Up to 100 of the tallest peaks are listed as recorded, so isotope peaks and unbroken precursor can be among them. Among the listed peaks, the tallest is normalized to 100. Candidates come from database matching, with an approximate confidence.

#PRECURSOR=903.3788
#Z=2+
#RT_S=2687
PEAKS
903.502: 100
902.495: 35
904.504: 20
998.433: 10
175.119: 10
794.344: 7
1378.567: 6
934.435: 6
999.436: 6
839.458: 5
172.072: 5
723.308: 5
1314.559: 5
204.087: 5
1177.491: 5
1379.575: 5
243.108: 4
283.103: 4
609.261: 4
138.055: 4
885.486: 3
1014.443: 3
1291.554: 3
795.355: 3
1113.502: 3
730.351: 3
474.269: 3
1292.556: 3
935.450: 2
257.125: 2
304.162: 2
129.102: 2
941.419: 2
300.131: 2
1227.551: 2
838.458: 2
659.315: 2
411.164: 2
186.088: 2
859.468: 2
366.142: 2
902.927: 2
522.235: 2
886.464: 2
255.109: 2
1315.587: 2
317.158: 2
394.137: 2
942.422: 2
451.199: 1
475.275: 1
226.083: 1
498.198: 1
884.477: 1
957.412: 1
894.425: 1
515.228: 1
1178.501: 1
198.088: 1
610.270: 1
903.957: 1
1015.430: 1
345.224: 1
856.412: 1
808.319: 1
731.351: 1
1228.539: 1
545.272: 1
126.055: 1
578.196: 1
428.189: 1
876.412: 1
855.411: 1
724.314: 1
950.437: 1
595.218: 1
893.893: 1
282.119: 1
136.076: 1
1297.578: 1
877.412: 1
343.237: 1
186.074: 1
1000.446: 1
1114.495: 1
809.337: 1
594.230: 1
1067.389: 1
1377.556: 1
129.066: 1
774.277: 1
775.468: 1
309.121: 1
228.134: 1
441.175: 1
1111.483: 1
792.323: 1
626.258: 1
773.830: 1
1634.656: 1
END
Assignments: y1 +R (175.119), y2 +E (304.162), y8 (957.412), y9 +G (1014.443), y10 +Y (1177.491), y11 +N (1291.554), y12 +S (1378.567), y15 +AGQ (1634.656), b2 +GN (172.072), b3 +A (243.108), b4 +G (300.131), b5 +Q (428.189), b6 +S (515.228), b8 +NY (792.323), y14-NH3++ (773.830), y15-NH3++ (809.337), b3-NH3 (226.083), b4-H2O (282.119), b4-NH3 (283.103), b5-NH3 (411.164), b6-NH3 (498.198), int(AGQ) (257.125), imm(Y) (136.076), y10 13C (1178.501), y11 13C (1292.556), y12 13C (1379.575)
Peptide matches:
* GNAGQSNYGFANSAM(diox)ER: favoured
Neutral mass: 1804.743 Da

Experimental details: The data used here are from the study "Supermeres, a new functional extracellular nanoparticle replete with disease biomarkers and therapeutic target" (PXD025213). Species of origin: Homo sapiens. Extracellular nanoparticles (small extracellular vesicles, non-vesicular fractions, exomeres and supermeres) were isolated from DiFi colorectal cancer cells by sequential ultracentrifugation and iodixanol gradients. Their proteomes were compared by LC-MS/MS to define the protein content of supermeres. Digestion was done with trypsin. MS instrument: Q Exactive Plus | fragmentation: HCD.